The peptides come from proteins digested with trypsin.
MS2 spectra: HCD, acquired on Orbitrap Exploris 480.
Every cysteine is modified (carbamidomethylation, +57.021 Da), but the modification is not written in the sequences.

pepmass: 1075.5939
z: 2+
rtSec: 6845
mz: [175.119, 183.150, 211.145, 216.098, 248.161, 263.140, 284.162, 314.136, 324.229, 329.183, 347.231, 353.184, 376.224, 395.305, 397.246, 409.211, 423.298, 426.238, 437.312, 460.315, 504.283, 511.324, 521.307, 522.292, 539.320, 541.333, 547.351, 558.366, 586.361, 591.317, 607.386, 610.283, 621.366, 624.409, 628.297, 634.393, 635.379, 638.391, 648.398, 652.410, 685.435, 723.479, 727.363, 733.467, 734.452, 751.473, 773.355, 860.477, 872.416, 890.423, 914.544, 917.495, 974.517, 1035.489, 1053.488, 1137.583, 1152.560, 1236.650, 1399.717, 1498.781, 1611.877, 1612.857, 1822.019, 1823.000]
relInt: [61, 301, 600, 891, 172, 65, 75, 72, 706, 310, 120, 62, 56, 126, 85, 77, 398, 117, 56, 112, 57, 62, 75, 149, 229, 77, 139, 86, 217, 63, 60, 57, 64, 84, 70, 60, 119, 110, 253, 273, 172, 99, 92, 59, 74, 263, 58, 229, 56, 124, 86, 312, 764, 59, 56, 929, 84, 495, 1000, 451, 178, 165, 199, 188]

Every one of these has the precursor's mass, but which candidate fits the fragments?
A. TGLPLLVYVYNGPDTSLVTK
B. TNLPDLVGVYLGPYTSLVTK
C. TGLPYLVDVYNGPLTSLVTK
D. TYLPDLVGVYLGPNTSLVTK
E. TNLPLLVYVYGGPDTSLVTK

Answer E: TNLPLLVYVYGGPDTSLVTK.

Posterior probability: 99%
Peak identities: 183.150 -> LP-CO internal | 211.145 -> LP internal | 216.098 -> b2 | 248.161 -> y2 | 263.140 -> VY internal | 314.136 -> PDT internal | 324.229 -> LPL internal | 329.183 -> b3 | 347.231 -> y3 | 376.224 -> LVY internal | 409.211 -> b4-NH3 | 423.298 -> PLLV internal | 426.238 -> b4 | 437.312 -> LPLL internal | 460.315 -> y4 | 511.324 -> a5 | 521.307 -> b5-H2O | 522.292 -> b5-NH3 | 539.320 -> b5 | 547.351 -> y5 | 586.361 -> PLLVY internal | 624.409 -> a6 | 634.393 -> b6-H2O | 635.379 -> b6-NH3 | 648.398 -> y6 | 652.410 -> b6 | 685.435 -> PLLVYV internal | 723.479 -> a7 | 733.467 -> b7-H2O | 734.452 -> b7-NH3 | 751.473 -> b7 | 860.477 -> y8 | 914.544 -> b8 | 917.495 -> y9 | 974.517 -> y10 | 1137.583 -> y11 | 1236.650 -> y12 | 1399.717 -> y13 | 1498.781 -> y14 | 1611.877 -> y15 | 1822.019 -> y17